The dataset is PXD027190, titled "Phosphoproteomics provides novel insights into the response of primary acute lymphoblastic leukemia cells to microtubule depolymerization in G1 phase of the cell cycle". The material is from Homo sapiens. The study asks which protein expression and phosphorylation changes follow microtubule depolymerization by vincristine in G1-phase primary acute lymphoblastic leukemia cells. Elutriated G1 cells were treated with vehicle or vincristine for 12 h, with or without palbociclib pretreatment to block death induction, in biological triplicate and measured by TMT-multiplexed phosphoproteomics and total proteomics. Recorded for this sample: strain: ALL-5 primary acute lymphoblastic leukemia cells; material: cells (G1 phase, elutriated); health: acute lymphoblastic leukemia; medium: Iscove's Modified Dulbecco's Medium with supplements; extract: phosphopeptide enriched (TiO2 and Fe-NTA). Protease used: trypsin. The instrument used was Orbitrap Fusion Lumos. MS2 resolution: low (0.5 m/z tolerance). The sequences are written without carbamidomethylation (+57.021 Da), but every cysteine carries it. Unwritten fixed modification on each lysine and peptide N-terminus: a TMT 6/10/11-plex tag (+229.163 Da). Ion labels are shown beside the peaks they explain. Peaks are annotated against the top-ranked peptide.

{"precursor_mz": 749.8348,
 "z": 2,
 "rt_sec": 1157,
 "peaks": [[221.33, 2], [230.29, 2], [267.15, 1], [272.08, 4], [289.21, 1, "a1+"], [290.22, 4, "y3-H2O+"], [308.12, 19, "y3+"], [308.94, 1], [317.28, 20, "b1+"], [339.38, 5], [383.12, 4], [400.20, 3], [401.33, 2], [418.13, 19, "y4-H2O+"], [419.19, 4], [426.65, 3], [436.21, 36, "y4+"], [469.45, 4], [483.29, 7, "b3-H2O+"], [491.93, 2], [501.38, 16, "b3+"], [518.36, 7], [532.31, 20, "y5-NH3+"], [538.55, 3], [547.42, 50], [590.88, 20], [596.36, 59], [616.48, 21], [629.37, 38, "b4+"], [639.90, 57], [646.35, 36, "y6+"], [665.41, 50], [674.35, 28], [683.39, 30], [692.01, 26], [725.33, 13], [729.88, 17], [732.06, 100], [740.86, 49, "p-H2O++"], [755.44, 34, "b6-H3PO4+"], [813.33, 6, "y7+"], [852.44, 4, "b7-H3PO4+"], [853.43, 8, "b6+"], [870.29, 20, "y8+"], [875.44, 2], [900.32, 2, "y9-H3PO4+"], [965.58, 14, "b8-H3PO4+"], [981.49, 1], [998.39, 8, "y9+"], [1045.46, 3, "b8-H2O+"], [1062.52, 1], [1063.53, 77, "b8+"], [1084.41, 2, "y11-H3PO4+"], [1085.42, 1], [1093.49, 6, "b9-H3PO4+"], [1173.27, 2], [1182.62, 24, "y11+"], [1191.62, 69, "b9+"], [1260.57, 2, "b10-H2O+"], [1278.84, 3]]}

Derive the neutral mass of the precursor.
The calculation (m/z − 1.00728) × 2 returns 1497.655 Da.

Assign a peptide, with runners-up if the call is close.
#1 SPSQGS[Phospho]PIQSSD	firm

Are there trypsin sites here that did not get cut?
It has none.

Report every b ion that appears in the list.
b1, b3, b4, b6, b8 and b9.

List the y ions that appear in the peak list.
y3, y4, y6, y7, y8, y9 and y11.

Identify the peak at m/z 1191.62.
m/z 1191.62 represents b9+, namely the first 9 residues (SPSQGSPIQ), charge 1+.